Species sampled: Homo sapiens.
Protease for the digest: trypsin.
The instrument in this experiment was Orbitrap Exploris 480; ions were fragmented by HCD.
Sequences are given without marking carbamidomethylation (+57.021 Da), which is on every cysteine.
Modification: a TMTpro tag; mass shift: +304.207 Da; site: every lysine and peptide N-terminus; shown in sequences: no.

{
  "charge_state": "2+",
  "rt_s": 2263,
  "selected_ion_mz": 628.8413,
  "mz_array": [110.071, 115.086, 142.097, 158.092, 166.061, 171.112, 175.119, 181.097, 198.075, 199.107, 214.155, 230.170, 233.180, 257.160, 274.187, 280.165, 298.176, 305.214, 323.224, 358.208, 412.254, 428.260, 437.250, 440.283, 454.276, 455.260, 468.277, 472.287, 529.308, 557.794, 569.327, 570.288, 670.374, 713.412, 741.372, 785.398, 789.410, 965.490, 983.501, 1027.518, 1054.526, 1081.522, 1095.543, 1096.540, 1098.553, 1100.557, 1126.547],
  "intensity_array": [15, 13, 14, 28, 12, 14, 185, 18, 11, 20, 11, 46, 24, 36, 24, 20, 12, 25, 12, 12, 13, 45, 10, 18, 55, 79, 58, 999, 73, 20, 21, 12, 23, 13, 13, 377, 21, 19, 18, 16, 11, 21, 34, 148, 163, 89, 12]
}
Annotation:
- 175.119: y1
- 274.187: y2
- 472.287: y4
- 789.410: y7
- 468.277: b1
- 569.327: b2
- 670.374: b3
- 785.398: b4
- 983.501: b6
- 158.092: y1-NH3
- 257.160: y2-NH3
- 358.208: y3-NH3
- 454.276: y4-H2O
- 455.260: y4-NH3
- 570.288: y5-NH3
- 965.490: b6-H2O
- 440.283: a1
- 171.112: PT-CO internal
- 181.097: PT-H2O internal
- 199.107: PT internal
- 280.165: PTV-H2O internal
- 298.176: PTV internal
- 305.214: tag ion
Assignment: YTTDPTVR, confident
Mods: only the fixed ones
Formula: C49[13C]7H90N12[15N]2O18
Mass error: -4.2 ppm
Backbone bonds with an ion: 6 of 7
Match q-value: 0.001
Taxon: Homo sapiens